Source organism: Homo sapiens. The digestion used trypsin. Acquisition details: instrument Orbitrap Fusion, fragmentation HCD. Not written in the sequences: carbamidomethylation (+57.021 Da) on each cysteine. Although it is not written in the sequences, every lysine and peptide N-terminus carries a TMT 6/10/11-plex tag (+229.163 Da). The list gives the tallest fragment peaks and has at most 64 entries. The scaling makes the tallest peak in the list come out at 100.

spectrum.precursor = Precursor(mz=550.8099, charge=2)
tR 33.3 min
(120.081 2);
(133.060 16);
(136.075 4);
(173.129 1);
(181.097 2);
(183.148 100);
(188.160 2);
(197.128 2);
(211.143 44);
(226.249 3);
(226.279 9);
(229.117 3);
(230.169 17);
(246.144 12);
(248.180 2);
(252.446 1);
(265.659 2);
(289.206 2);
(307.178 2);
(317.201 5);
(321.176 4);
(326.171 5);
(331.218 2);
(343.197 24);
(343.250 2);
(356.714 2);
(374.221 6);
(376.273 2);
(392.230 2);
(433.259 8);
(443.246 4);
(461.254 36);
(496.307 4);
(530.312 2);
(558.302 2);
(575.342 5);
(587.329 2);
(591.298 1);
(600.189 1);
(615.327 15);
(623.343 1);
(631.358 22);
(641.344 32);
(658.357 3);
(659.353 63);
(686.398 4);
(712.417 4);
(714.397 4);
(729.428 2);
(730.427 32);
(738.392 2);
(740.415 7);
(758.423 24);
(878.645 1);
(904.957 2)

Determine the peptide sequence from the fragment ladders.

The precursor sits at m/z 550.8099 with charge 2+, so the neutral mass is 1099.605 Da.

The y-ion series, read from the C-terminus, with a start of 19.018 (water plus a proton):
y1 133.060: +114.042 = N
y2 246.144: +113.084 = L/I
y3 343.197: +97.053 = P
Going from the last y ion to the whole peptide (MH+): 757.42 = a gap (residues unknown)

Take a proton (1.007) as the start and read the b series from the N-terminus:
b1 317.201: +316.194 = S with the terminal +229.16
b2 374.221: +57.020 = G
b3 461.254: +87.033 = S
b4 558.302: +97.048 = P
b5 659.353: +101.051 = T
b6 758.423: +99.070 = V
Difference between MH+ less water and the last b ion: 324.18 = a gap (residues unknown)

The peptide in the match is SGSPTVPIN, at 1099.608 Da by calculation. Note that the steps do not separate L from I.

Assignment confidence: 0.99
Fragment assignments:
- int(PI-CO), 183.148
- b5, 659.353
- int(PI), 211.143
- b3, 461.254
- a6, 730.427
- b5-H2O, 641.344
- y3, 343.197
- b6, 758.423
- a5, 631.358
- cleaved tag, 230.169
- y1, 133.060
- y2, 246.144
- a3, 433.259
- b6-H2O, 740.415
- b2, 374.221
- y3-NH3, 326.171
- b1, 317.201
- b3-H2O, 443.246
- y2-NH3, 229.117
- a4, 530.312
- a1, 289.206
- int(VP), 197.128
- b4, 558.302
- y6-NH3, 623.343